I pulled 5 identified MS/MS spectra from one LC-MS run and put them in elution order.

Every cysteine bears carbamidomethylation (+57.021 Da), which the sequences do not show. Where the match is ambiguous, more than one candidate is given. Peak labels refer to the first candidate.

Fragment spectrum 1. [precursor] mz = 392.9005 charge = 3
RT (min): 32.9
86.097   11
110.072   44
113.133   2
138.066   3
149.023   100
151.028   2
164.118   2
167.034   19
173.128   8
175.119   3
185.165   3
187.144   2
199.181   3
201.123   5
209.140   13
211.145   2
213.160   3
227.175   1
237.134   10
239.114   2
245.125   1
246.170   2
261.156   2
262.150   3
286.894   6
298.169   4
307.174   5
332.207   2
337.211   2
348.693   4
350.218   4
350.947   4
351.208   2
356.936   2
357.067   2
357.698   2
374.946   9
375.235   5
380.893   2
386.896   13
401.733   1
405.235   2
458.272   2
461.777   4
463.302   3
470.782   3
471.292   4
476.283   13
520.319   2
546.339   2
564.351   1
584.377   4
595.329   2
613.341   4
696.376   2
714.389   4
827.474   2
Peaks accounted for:
110.072: H immonium
209.140: a2
476.283: y4
386.896: p-H2O³⁺
86.097: L/I immonium
237.134: b2
173.128: internal IS-CO
201.123: internal IS
307.174: y5²⁺
375.235: y3
298.169: y5-H2O²⁺
613.341: y5
348.693: y6-H2O²⁺
350.218: b3
461.777: y8-H2O²⁺
714.389: y6
199.181: internal LL-CO
175.119: y1
262.150: y2
470.782: y8²⁺
463.302: b4
185.165: internal VL-CO
213.160: internal VL
546.339: b5-H2O
332.207: b3-H2O
405.235: y7-H2O²⁺
827.474: y7
520.319: y9²⁺
595.329: y5-H2O
357.698: y6²⁺
239.114: internal TH
351.208: b6²⁺
696.376: y6-H2O
458.272: b8²⁺
401.733: b7²⁺
245.125: y2-NH3
227.175: internal LL
564.351: b5
Matches:
  HVLLTHTISR | 99%

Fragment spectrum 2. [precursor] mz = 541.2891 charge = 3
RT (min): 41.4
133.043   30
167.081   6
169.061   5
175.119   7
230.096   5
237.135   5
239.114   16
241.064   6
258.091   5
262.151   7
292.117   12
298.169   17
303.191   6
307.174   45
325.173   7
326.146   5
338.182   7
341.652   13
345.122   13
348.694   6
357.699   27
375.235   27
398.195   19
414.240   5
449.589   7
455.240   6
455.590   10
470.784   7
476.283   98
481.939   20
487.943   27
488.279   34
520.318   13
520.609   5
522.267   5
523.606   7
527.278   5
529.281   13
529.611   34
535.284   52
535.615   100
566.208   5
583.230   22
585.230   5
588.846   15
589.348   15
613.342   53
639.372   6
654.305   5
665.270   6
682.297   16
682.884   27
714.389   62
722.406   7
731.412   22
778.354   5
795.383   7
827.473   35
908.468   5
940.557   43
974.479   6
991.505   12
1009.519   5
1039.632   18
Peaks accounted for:
535.615: p-NH3³⁺
476.283: y4
714.389: y6
613.342: y5
535.284: p-H2O³⁺
307.174: y5²⁺
940.557: y8
827.473: y7
488.279: y13³⁺+i
133.043: a1
487.943: y13³⁺
682.884: y12²⁺
357.699: y6²⁺
375.235: y3
583.230: b5
731.412: y13²⁺
398.195: b7²⁺
1039.632: y9
298.169: y5-H2O²⁺
682.297: b6
239.114: internal TH
589.348: y10²⁺+i
588.846: y10²⁺
345.122: b3
341.652: b6²⁺
520.318: y9²⁺
292.117: b5²⁺
991.505: b9-H2O
455.590: y12³⁺
470.784: y8²⁺
175.119: y1
795.383: b7
262.151: y2
338.182: internal THV
722.406: y13-H2O²⁺
348.694: y6-H2O²⁺
639.372: y11²⁺
414.240: y7²⁺
258.091: b2
326.146: internal STH
522.267: internal PSTHV
237.135: internal HV
654.305: a6
230.096: a2
1009.519: b9
908.468: b8
Matches:
  CPSTHVLLTHTISR | 99%

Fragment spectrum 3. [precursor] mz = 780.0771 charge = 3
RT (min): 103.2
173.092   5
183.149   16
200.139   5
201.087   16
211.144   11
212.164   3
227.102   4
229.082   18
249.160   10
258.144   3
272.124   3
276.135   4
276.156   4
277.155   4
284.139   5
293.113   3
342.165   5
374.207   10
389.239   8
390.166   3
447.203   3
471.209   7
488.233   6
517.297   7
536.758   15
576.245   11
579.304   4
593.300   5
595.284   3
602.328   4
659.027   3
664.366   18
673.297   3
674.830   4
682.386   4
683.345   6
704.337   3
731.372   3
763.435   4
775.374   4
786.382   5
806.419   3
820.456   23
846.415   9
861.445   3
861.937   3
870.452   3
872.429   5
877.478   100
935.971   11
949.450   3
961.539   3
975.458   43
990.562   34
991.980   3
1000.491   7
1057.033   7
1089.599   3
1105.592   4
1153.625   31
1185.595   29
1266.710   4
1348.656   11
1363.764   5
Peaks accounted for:
877.478: y8
975.458: b8
990.562: y9
1153.625: y10
1185.595: b10
820.456: y7
664.366: y5
201.087: b2
183.149: internal PI-CO
536.758: b9²⁺
1348.656: b11
211.144: internal PI
576.245: internal PWYE
249.160: internal IY-CO
374.207: internal PIY
846.415: b7
389.239: y3
517.297: y4
488.233: b8²⁺
683.345: b6
1363.764: y12
284.139: internal PW
593.300: b10²⁺
200.139: internal AK
173.092: a2
786.382: internal PWYEPI
277.155: internal IY
227.102: internal EP
763.435: y6
276.135: internal FQ
682.386: y12²⁺
1266.710: y11
674.830: b11²⁺
276.156: y2
447.203: internal PWY
390.166: internal YEP
293.113: internal YE
673.297: internal PWYEP
731.372: b12²⁺
258.144: y2-H2O
272.124: b3
Matches:
  AEAKPWYEPIYLGGVFQLEK | 99%

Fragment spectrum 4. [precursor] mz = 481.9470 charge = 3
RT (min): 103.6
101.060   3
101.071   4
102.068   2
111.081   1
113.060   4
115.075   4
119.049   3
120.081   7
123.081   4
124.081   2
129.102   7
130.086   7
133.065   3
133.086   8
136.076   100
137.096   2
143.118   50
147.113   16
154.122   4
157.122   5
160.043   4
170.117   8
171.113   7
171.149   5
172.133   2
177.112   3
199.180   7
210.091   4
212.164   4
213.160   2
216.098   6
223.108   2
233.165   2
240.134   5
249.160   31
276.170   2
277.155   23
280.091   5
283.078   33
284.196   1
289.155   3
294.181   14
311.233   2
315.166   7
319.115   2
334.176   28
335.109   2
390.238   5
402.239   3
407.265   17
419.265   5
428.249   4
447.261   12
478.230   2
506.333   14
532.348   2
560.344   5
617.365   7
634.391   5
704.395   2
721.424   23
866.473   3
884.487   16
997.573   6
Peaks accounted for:
136.076: Y immonium
143.118: a2
334.176: b3
277.155: y2-NH3
721.424: y6
407.265: y3
884.487: y7
147.113: y1
294.181: y2
506.333: y4
447.261: b4
171.113: b2
315.166: internal SQV
129.102: y1-H2O
617.365: y5-NH3
120.081: F immonium
130.086: y1-NH3
997.573: y8
216.098: internal SQ
560.344: b5
390.238: y3-NH3
419.265: a4
634.391: y5
428.249: internal SQVL
101.071: Q immonium
866.473: y7-H2O
213.160: internal VL
276.170: y2-H2O
478.230: internal YSQV
704.395: y6-NH3
532.348: a5
Matches:
  GLYLIYSQVLFK | 99%

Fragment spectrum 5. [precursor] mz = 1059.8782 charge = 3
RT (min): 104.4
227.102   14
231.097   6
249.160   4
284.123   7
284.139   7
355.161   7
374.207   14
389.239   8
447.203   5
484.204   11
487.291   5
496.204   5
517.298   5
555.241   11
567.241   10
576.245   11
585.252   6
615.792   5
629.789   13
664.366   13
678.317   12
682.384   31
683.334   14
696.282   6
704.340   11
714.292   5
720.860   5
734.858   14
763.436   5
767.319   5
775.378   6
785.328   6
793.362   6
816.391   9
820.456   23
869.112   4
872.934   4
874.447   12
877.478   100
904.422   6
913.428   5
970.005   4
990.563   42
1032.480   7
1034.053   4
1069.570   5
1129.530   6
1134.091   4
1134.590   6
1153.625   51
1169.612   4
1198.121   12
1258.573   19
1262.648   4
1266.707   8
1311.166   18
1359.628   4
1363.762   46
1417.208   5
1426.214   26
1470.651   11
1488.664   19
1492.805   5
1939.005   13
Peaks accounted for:
877.478: y8
1153.625: y10
1363.762: y12
990.563: y9
682.384: y12²⁺
1426.214: y25²⁺
820.456: y7
1311.166: y23²⁺
227.102: internal PE
374.207: internal PIY
1939.005: y16
664.366: y5
1198.121: y21²⁺
576.245: internal PWYE
484.204: internal PEGAE
555.241: internal PEGAEA
389.239: y3
1266.707: y11
284.123: internal PEG
284.139: internal PW
355.161: internal PEGA
1134.590: y19²⁺+i
231.097: internal ET
517.298: y4
447.203: internal PWY
763.436: y6
1417.208: y25-H2O²⁺
1069.570: y18²⁺
1492.805: y13
487.291: internal PIYL
970.005: y16²⁺
1034.053: y17²⁺
1262.648: y22²⁺
1134.091: y19²⁺
1169.612: y20²⁺
Matches:
  [+42.0106]-QRETPEGAEAKPWYEPIYLGGVFQLEK | 90%

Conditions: The sample under study is from Homo sapiens. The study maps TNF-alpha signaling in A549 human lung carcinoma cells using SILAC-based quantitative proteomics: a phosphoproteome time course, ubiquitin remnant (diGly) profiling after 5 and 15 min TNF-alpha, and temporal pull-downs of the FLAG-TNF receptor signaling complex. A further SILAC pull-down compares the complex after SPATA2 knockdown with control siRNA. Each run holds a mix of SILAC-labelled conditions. Experimental condition: strain: A549; material: cells; treatment: TNF-alpha; extract: FLAG-TNF receptor complex pull-down, in-gel digestion; method: SILAC labelling; fraction: 8. The method of fragmentation was HCD.